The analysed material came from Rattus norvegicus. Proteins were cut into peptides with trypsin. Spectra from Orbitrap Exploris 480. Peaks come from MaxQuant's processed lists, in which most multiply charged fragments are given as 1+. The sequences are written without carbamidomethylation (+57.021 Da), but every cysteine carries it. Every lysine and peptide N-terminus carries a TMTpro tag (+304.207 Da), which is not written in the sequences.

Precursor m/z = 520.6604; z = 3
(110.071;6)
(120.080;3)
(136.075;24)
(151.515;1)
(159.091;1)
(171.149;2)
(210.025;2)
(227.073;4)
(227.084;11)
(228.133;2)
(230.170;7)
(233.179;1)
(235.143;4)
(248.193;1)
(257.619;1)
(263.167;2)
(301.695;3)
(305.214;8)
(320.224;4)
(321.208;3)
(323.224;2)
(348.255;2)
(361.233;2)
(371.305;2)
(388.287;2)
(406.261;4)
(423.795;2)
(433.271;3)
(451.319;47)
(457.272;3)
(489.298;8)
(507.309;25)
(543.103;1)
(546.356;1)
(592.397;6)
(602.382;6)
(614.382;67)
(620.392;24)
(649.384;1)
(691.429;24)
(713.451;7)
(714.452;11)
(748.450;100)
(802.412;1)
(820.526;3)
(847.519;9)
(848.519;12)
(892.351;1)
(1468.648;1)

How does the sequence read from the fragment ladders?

Precursor m/z 520.6604 at 3+ works out to 1558.959 Da neutral mass.

y series, C-terminal residue first, counted from water plus a proton (19.018):
y1 451.319: +432.301 = K(+304.21)
y2 614.382: +163.063 = Y
y3 713.451: +99.069 = V
From the last y ion up to MH+: 846.52 = a gap of unknown composition

b ladder (N-terminus first), start = proton (1.007):
b1 406.261: +405.254 = T with the terminal +304.21
b2 507.309: +101.048 = T
b3 620.392: +113.083 = L/I
b4 691.429: +71.037 = A
b5 748.450: +57.021 = G
b6 847.519: +99.069 = V
Delta mass, final b ion to full peptide (MH+ minus water): 694.44 = a gap of unknown composition

Peptide: TTIAGVVYK | calculated mass: 1558.958 Da. Note that the steps do not separate L from I.

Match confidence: 0.99
Ions assigned: 451.32 = y1, 614.38 = y2, 713.45 = y3, 406.26 = b1, 507.31 = b2, 620.39 = b3, 691.43 = b4, 748.45 = b5, 847.52 = b6, 489.30 = b2-H2O, 602.38 = b3-H2O, 592.40 = a3, 228.13 = AGV internal, 136.08 = imm. Y, 305.21 = tag ion